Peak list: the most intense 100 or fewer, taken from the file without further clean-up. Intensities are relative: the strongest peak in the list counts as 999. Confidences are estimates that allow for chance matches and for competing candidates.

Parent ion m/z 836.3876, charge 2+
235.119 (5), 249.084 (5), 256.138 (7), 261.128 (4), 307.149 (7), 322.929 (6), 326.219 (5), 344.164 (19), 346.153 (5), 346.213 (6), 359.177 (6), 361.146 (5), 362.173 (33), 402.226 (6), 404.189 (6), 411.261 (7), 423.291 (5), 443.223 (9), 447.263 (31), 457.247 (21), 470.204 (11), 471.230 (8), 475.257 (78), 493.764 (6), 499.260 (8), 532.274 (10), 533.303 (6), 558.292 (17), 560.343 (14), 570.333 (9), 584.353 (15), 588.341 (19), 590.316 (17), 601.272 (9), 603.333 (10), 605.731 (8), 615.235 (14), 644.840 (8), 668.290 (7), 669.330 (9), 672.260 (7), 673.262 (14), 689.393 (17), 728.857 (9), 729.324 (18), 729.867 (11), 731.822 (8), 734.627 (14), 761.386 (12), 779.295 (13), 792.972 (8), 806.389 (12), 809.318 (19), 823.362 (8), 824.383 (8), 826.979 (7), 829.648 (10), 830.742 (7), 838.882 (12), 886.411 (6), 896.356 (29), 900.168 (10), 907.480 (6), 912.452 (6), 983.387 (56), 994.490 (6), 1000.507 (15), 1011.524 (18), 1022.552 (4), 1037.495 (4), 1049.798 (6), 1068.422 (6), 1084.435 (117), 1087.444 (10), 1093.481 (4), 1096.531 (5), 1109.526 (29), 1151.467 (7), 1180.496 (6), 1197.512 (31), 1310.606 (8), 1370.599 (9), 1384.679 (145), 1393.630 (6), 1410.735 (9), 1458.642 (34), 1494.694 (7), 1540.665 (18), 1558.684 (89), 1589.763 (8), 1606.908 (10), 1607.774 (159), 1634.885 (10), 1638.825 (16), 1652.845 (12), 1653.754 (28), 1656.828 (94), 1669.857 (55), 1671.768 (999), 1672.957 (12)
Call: ITM(ox)LITSSHSDYC(cam)K [firm]
Elemental formula: C70H114N18O25S2
Precursor mass error: -2.2 ppm
Matched intensity: 60%
Backbone bonds with an ion: 10 of 13
Species: Mus musculus
Measured neutral mass: 1670.761 Da
Stretches of unproven order: S10-D11, Y12-K14
Fragment annotation: 344.164 b3-H2O, 362.173 b3, 411.261 b4-CH4SO, 447.263 a4, 457.247 b4-H2O, 470.204 y3, 475.257 b4, 560.343 a5, 570.333 b5-H2O, 588.341 b5, 672.260 y5, 689.393 b6, 729.324 y12++, 809.318 y6, 896.356 y7, 983.387 y8, 1000.507 b9, 1084.435 y9, 1180.496 y10-NH3, 1197.512 y10, 1310.606 y11, 1393.630 y12-CH4SO, 1494.694 y13-CH4SO, 1540.665 y13-H2O, 1558.684 y13, 1671.768 precursor

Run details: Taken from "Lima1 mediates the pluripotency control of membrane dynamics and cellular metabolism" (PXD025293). Sample source (organism): Mus musculus. Experimental condition: treatment: proximity-dependent biotinylation of Lima1 interactors; extract: anti-biotin antibody enrichment of biotinylated peptides. The protein sample was treated with trypsin for digestion. Spectra were acquired on timsTOF Pro. The software merged each recognised isotope cluster into one peak at charge 1.